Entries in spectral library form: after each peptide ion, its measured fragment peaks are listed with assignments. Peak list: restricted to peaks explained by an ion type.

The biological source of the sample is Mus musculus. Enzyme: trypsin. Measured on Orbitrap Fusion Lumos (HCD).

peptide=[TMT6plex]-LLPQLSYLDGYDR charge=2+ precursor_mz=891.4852
136.076,9.59 imm Y
158.092,4.42 y1-NH3
175.119,29.79 y1
198.124,3.38 internal-PQ-CO
223.107,3.43 internal-SY-CO
226.118,23.33 internal-PQ
230.170,100.00 tag ion
251.102,3.51 internal-SY
273.119,12.29 y2-NH3
290.146,2.81 y2
315.259,51.90 a1
336.119,4.10 internal-DGY
339.202,11.77 internal-LPQ
343.254,80.66 b1
426.235,5.66 internal-PQLS
428.343,10.21 a2
436.182,2.79 y3-NH3
456.338,30.79 b2
493.203,6.15 y4-NH3
510.230,76.95 y4
608.229,3.30 y5-NH3
625.258,4.64 y5
653.453,3.63 a4
681.448,11.09 b4
738.340,2.82 y6
766.535,3.66 a5
794.535,2.56 b5
881.563,3.91 b6
901.405,4.34 y7
988.437,8.61 y8
1101.516,7.09 y9
1212.552,3.59 y10-NH3
1308.619,3.41 y11-H2O
1326.631,32.45 y11
1439.707,5.65 y12
Probability correct: 0.99

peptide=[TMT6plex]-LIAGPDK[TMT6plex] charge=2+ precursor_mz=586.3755
230.170,100.00 tag ion
315.259,29.77 a1
343.254,65.87 b1
376.275,72.49 y1
428.343,9.72 a2
456.338,38.74 b2
491.301,3.48 y2
499.379,3.01 a3
527.375,24.51 b3
584.396,13.94 b4
588.354,18.63 y3
645.376,41.96 y4
716.413,50.87 y5
796.476,20.17 b6
829.497,34.97 y6
Probability correct: 0.98

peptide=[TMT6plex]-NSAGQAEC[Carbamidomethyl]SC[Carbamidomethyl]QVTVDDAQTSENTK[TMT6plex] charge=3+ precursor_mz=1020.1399
133.043,11.40 imm C(cam)
173.128,21.18 internal-VT-CO
201.087,11.28 internal-AE
201.123,9.41 internal-VT
230.170,55.66 tag ion
248.069,27.15 internal-C[Carbamidomethyl]S
289.096,19.74 internal-C[Carbamidomethyl]Q
344.213,18.19 b1
376.275,39.06 y1
408.100,8.88 internal-C[Carbamidomethyl]SC[Carbamidomethyl]
431.245,22.06 b2
474.287,7.87 a3
477.323,26.73 y2
484.270,8.84 b3-H2O
502.281,41.19 b3
559.303,29.93 b4
573.356,6.37 y3-H2O
591.365,41.02 y3
659.366,27.91 a5
687.362,97.07 b5
720.409,19.78 y4
730.403,17.71 a6
758.398,58.15 b6
807.440,39.94 y5
859.445,21.97 a7
887.441,100.00 b7
890.479,7.71 y6-H2O
908.486,33.01 y6
1036.549,9.45 y7
1047.472,30.25 b8
1106.509,10.78 a9
1107.581,16.11 y8
1116.495,11.94 b9-H2O
1134.508,22.46 b9
1222.612,7.11 y9
1294.533,11.10 b10
1337.635,18.35 y10
1422.594,12.79 b11
Probability correct: 0.99